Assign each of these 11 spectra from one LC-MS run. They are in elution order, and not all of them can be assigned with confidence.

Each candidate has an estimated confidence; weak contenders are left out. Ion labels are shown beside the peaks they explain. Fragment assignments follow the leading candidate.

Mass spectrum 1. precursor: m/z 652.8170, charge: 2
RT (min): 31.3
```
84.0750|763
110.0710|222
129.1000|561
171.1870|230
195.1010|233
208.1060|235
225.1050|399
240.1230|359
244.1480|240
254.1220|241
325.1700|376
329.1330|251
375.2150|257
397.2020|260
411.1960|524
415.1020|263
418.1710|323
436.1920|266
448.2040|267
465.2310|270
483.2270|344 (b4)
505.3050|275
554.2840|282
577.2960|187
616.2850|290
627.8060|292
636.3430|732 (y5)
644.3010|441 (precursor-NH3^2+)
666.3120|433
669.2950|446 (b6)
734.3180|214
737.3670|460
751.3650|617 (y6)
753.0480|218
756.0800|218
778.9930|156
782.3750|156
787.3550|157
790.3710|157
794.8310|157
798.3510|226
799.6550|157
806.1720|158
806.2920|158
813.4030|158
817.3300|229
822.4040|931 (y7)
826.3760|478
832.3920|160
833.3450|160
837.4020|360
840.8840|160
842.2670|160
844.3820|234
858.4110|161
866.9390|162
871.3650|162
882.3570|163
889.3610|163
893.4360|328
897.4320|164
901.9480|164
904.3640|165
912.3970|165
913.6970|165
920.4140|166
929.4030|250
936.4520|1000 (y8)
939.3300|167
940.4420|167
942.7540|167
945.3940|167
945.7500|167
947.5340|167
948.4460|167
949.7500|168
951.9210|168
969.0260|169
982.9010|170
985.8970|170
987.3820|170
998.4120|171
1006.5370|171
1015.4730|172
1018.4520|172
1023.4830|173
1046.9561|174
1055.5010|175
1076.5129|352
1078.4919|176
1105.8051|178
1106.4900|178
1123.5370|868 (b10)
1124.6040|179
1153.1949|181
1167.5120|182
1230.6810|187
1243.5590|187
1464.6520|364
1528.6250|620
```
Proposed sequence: (-17.03)-QEKNADALRNY [good]

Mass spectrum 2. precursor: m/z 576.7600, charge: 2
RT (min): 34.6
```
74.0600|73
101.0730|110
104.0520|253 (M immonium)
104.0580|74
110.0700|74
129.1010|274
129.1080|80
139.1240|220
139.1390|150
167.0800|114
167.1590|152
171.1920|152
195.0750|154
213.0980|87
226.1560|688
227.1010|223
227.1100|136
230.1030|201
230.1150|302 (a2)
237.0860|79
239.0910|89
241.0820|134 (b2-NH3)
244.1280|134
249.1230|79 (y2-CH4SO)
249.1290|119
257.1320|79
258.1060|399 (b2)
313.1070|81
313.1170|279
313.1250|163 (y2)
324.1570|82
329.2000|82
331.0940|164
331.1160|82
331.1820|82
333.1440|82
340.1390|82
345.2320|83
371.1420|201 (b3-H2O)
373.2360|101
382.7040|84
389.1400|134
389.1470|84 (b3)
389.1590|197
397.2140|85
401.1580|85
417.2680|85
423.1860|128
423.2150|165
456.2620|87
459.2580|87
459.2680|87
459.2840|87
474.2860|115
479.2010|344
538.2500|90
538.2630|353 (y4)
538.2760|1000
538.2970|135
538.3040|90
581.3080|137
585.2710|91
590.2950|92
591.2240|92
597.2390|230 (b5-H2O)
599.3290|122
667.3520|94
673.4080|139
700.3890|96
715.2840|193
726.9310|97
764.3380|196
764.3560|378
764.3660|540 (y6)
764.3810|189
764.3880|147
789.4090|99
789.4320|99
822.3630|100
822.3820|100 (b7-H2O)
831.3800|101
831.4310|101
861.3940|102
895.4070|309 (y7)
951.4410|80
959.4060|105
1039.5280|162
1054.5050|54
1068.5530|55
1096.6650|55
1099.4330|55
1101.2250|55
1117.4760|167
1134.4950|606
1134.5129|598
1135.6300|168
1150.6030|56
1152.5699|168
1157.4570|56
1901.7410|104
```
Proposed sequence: QEMPEPKFM(+15.99) [good]

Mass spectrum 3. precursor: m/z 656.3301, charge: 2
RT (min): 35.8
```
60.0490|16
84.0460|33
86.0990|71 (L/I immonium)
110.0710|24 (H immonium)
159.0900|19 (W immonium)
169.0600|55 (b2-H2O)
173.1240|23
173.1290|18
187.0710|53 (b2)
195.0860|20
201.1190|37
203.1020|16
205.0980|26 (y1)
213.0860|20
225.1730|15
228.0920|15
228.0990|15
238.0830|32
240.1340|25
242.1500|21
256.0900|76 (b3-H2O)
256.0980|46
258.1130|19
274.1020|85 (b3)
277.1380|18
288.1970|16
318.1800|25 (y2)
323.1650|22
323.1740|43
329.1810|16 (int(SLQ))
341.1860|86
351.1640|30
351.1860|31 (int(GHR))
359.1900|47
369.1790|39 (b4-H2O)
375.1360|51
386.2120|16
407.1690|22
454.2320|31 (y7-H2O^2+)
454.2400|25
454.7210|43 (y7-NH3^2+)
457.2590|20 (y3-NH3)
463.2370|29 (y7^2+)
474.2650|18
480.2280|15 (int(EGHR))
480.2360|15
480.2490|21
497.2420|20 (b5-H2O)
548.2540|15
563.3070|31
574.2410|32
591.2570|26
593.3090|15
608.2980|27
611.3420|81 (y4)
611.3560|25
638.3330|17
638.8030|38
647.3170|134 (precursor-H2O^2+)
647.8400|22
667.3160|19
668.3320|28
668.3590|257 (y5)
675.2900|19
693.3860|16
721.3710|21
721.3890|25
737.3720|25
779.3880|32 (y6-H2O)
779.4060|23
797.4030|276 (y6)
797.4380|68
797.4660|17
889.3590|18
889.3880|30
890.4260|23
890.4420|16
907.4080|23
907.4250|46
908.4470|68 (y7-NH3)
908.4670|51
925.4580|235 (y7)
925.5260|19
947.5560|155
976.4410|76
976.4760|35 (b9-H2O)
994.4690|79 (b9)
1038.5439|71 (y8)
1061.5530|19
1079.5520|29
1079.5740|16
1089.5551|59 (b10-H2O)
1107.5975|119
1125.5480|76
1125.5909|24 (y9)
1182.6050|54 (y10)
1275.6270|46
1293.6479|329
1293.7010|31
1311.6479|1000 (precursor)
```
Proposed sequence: EGSLQEGHRLW [firm]

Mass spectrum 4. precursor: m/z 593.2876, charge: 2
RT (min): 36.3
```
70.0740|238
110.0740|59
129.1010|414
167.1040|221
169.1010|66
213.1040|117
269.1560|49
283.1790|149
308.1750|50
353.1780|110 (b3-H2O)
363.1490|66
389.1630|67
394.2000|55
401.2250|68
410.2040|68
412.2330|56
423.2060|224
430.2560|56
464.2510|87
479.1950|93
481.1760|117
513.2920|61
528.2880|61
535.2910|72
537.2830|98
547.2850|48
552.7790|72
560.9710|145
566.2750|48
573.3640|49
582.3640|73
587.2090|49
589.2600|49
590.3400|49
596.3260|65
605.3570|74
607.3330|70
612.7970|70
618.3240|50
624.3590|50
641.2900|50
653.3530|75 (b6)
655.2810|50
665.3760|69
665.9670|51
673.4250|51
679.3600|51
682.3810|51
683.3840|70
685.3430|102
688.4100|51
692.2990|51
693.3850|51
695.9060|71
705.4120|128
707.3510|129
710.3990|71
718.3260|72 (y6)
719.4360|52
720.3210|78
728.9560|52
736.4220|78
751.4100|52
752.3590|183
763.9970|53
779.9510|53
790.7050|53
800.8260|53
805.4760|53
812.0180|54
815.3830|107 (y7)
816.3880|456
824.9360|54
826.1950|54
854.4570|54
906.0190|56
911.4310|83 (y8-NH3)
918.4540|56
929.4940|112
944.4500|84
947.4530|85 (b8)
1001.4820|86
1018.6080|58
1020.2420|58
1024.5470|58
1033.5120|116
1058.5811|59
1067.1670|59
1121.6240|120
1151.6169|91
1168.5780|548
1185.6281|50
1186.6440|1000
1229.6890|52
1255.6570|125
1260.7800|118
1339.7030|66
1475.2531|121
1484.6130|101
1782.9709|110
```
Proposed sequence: QEIPGKFM(+15.99)GY [tentative]

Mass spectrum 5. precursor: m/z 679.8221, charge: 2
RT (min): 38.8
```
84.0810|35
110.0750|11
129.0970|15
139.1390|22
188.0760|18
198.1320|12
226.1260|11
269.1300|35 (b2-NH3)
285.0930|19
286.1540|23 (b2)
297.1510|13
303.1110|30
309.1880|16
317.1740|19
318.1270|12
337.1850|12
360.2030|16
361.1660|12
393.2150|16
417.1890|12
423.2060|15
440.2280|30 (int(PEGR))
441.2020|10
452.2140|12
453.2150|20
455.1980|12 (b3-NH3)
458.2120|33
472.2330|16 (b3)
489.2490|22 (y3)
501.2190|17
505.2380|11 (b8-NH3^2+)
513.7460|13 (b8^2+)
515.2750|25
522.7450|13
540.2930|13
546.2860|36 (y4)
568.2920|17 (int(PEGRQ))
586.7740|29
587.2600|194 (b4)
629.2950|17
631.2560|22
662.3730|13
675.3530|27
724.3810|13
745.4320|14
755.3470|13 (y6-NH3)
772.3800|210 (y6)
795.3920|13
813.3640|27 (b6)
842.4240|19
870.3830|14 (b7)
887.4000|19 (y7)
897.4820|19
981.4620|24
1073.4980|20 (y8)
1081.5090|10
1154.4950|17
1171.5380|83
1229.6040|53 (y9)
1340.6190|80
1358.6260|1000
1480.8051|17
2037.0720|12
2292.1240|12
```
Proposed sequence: ERWDPEGRQW [firm]

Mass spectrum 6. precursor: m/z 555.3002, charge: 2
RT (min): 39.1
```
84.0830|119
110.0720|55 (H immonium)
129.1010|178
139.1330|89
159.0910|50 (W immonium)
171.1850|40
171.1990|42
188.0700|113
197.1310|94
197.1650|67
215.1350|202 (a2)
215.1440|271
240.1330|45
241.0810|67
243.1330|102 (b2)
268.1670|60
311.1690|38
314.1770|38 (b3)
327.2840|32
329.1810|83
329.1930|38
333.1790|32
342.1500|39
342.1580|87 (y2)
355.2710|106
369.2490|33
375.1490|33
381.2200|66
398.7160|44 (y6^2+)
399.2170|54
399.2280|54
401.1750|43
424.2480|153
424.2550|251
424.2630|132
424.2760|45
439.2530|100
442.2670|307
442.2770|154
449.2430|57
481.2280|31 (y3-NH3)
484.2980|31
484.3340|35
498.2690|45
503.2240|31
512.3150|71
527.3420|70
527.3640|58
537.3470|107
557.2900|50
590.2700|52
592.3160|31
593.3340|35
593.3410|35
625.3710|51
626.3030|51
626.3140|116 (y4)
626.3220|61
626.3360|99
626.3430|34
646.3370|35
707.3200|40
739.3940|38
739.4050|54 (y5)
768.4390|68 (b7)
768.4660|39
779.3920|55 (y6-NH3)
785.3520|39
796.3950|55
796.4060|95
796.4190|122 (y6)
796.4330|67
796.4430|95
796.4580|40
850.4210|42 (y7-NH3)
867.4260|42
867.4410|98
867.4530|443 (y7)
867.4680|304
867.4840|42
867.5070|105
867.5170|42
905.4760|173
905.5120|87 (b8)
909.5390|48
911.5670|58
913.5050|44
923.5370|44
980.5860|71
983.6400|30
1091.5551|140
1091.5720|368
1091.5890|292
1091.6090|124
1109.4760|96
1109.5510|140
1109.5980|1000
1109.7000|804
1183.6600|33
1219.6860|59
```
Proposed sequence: ELAGLQRHW [firm]

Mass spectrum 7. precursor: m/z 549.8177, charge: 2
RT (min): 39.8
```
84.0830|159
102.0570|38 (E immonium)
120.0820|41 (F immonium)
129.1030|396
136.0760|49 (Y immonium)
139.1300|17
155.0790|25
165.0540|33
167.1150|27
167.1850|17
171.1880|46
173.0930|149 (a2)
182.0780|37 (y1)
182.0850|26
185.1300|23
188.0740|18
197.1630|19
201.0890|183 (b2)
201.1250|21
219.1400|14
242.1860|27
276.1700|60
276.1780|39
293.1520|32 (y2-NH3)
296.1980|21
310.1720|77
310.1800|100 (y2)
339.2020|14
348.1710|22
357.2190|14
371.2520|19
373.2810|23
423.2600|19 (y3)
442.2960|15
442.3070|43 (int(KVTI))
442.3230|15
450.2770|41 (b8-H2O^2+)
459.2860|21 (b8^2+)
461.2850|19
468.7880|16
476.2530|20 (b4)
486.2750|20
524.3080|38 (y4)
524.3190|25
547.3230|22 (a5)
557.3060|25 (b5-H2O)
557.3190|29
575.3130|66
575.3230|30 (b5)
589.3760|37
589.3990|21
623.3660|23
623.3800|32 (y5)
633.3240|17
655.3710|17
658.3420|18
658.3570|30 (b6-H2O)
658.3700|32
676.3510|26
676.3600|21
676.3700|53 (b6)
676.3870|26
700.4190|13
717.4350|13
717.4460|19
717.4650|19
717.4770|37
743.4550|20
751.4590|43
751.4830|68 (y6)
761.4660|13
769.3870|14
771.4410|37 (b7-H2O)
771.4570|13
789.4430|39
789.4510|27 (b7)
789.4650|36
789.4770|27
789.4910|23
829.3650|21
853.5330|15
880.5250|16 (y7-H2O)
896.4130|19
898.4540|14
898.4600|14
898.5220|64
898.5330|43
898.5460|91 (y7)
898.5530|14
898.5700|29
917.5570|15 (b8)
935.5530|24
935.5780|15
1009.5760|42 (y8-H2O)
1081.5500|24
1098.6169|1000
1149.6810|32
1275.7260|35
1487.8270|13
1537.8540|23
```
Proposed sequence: AEFKVTIKY [firm]

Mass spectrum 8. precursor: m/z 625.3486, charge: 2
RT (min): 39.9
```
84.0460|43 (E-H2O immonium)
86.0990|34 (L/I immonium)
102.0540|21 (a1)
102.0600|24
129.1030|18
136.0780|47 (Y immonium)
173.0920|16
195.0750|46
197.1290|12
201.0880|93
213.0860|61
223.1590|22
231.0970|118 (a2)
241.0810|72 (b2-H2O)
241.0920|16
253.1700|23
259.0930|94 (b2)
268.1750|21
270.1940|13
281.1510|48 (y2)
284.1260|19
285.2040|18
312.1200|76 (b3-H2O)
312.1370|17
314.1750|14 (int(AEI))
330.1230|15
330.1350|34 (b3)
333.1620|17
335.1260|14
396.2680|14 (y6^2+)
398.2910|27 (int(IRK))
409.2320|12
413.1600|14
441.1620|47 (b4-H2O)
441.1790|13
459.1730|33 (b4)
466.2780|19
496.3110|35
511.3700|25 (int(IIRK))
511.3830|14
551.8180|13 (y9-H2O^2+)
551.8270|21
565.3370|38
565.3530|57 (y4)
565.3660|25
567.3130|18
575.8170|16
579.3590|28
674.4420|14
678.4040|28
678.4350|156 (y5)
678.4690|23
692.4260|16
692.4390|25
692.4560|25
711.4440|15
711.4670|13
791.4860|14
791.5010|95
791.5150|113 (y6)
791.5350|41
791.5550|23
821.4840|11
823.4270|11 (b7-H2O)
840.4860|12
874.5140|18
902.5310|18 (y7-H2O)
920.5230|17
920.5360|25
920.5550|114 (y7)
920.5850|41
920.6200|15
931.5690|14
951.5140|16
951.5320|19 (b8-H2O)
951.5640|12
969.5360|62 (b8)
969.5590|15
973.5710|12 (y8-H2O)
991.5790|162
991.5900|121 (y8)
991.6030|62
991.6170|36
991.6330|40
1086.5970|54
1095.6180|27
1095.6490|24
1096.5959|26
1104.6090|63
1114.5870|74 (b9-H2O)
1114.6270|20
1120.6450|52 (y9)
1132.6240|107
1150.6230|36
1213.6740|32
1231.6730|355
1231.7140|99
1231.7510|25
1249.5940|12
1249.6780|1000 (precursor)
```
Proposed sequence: EEAEIIRKYV [firm]

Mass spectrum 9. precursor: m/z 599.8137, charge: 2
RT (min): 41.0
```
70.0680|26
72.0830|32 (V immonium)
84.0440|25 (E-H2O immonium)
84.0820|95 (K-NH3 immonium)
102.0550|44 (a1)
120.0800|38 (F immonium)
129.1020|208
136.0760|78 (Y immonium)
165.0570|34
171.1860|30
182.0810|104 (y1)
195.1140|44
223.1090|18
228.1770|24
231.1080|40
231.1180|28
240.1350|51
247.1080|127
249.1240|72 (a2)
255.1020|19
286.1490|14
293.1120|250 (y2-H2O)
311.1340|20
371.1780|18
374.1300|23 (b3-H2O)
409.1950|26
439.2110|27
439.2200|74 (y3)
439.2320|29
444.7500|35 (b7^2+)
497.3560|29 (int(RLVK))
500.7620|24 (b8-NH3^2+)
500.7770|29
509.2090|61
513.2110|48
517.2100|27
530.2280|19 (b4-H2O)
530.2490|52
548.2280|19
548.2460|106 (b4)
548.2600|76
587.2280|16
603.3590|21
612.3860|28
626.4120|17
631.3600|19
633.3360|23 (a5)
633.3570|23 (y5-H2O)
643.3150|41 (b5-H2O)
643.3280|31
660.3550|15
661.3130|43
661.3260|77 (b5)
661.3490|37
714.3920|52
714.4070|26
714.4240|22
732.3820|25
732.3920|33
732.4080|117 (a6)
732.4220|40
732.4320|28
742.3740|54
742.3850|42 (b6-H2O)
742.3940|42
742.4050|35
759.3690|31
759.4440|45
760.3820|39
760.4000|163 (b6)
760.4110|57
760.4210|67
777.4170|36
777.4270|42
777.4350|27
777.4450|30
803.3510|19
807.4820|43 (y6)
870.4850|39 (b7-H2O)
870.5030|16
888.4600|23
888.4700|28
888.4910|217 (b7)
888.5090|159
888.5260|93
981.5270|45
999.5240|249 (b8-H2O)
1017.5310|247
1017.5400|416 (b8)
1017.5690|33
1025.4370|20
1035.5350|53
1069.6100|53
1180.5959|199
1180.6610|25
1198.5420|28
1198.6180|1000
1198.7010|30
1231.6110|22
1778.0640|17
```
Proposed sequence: EFDRLVKEY [firm]

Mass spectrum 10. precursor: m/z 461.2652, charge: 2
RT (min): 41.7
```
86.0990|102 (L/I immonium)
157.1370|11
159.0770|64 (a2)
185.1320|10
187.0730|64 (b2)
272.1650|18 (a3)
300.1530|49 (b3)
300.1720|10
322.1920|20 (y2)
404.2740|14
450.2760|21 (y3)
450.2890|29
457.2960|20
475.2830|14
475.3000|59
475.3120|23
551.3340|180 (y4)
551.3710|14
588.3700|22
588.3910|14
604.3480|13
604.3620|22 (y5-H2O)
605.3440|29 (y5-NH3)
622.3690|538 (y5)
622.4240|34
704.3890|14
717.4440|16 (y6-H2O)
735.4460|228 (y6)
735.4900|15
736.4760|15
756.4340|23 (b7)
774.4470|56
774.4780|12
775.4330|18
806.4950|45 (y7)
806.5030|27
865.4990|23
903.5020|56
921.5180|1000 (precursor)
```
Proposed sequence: DAIATKRF [firm]

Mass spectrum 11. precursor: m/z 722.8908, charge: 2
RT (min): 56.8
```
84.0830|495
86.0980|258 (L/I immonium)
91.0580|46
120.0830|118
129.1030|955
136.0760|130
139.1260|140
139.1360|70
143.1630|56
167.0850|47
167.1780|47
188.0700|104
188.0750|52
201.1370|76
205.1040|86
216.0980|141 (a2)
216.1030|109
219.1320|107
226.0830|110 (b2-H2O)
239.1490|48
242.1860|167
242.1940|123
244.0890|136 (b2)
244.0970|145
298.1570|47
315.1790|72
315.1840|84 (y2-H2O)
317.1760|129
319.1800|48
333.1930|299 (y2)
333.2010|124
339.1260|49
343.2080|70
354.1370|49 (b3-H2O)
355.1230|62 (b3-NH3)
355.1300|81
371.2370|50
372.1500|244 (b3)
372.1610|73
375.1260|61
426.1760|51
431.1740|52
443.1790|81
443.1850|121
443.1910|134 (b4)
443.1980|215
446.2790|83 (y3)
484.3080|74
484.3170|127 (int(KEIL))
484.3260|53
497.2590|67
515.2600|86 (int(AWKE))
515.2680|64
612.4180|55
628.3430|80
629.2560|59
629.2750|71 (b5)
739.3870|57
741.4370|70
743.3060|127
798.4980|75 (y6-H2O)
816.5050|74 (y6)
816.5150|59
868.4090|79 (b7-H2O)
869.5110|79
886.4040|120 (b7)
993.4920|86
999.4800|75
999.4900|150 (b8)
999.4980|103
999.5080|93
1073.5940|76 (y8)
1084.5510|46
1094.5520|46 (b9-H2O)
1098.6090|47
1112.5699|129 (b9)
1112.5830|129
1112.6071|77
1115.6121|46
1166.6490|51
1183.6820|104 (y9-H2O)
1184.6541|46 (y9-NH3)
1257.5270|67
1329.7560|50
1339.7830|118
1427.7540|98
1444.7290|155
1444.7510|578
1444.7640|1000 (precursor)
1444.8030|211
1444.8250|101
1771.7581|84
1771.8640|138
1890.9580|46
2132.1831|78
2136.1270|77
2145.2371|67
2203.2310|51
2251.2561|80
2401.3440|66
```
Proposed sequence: NEQAWKEILKW [firm]

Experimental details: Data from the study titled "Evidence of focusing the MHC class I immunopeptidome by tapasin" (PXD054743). The biological source of the sample is Homo sapiens. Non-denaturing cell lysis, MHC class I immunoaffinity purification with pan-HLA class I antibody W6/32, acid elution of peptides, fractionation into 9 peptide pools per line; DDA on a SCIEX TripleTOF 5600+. Sample details: strain: LCL 721.220; material: B-lymphoblast cell line; genotype: HLA-B*44:02 with tapasin; extract: MHC class I immunoaffinity purified peptides, acid eluted; fraction: 7. Enzyme: none (no digestion step). Mass spectrometer: TripleTOF 5600.